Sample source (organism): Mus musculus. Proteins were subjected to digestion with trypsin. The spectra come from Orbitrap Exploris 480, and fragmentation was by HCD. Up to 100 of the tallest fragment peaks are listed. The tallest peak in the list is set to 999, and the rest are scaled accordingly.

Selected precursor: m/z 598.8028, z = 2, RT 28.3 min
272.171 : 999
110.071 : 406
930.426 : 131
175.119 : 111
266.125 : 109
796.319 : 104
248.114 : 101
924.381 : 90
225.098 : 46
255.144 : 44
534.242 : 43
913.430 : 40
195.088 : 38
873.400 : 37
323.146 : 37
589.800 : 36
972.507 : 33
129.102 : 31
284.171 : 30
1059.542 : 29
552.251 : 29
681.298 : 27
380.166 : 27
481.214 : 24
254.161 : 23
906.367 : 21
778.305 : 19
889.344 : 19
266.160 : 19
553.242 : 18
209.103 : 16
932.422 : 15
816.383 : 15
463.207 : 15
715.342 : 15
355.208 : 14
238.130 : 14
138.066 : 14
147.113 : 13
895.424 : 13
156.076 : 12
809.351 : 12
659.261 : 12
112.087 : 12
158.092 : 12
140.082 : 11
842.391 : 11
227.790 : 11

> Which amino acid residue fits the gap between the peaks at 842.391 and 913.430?
A gap of 71.039 fits alanine (A), residue mass 71.037.

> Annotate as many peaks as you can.
y1: 147.113
y2: 284.171
y3: 355.208
y9: 972.507
y10: 1059.542
b2: 225.098
b8: 842.391
b9: 913.430
y1-18: 129.102
y2-18: 266.160
b9-18: 895.424
prec-18^2: 589.800
imm(H): 110.071

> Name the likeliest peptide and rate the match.
  HSSQTSTLAHK (prob. 99%)
Probable second peptide in the scan: GAHGGTAEQDPR (2+), giving y1 175.119, b3 266.125, y2 272.171, b4 323.146, b5 380.166, b6 481.214, b7 552.251, b8 681.298, b9 809.351, y7 816.383, y8 873.400, b10 924.381, y9 930.426